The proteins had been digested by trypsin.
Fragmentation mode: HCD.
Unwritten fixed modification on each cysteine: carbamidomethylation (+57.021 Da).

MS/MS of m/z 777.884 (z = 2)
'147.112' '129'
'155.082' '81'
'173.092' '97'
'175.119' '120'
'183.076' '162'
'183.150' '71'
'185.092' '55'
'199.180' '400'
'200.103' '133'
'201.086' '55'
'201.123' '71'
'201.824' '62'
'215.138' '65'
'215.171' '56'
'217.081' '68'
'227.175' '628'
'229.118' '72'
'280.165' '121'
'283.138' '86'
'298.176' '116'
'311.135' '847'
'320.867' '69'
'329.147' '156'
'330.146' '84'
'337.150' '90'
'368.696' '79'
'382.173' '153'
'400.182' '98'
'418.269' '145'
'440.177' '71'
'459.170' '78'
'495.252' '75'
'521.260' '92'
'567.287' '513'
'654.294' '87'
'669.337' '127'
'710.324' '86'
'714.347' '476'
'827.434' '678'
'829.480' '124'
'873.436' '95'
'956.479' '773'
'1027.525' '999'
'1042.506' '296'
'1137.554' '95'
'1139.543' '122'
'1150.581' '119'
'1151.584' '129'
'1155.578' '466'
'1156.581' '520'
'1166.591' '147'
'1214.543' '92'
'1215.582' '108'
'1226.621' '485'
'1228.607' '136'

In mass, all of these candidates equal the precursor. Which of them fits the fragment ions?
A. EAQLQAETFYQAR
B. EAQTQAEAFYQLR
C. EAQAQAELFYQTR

The answer is C.

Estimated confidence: very high, 99%
Fragment annotation: 175.119: y_1, 567.287: y_4, 714.347: y_5, 827.434: y_6, 956.479: y_7, 1027.525: y_8, 1155.578: y_9, 1226.621: y_10, 201.086: b_2, 329.147: b_3, 400.182: b_4, 1137.554: y_9-18, 669.337: y_11-17^2+, 183.076: b_2-18, 311.135: b_3-18, 382.173: b_4-18, 710.324: b_7-18, 173.092: a_2, 200.103: internal AQ, 1156.581: y_9 iso1